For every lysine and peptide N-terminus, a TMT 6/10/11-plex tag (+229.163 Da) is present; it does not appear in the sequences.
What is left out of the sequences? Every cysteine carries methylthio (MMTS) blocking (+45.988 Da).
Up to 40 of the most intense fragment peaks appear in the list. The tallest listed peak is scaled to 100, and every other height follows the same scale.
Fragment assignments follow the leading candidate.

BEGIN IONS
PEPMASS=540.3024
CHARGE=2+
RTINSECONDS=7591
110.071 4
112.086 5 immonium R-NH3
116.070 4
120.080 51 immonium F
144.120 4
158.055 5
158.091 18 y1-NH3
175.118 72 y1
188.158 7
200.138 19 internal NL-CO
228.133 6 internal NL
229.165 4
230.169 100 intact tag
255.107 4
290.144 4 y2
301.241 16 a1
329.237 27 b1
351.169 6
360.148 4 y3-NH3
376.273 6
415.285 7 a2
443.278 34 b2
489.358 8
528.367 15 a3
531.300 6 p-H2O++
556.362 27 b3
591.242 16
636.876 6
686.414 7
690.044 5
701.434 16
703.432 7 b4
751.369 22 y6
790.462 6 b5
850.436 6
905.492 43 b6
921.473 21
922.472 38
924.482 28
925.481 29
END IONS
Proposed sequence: VNLFSDR, probability 99%
Modifications: only the fixed ones; Molecular formula: C45[13C]4H79N12[15N]O14; Monoisotopic mass: 1078.5974 Da; Precursor error: -6.6 ppm; Intensity explained: 68%; Bond coverage: 6 of 6; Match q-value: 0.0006; Protein match: Thy-1 membrane glycoprotein (Thy1, P01830); Position in protein: 78-84; Taxon: Rattus norvegicus; Order taken from the database: none

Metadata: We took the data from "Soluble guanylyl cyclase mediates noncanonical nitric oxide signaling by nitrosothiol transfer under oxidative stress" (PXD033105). Organisms in this study: Mus musculus and Rattus norvegicus. For digestion, trypsin was used. Which instrument? Q Exactive HF.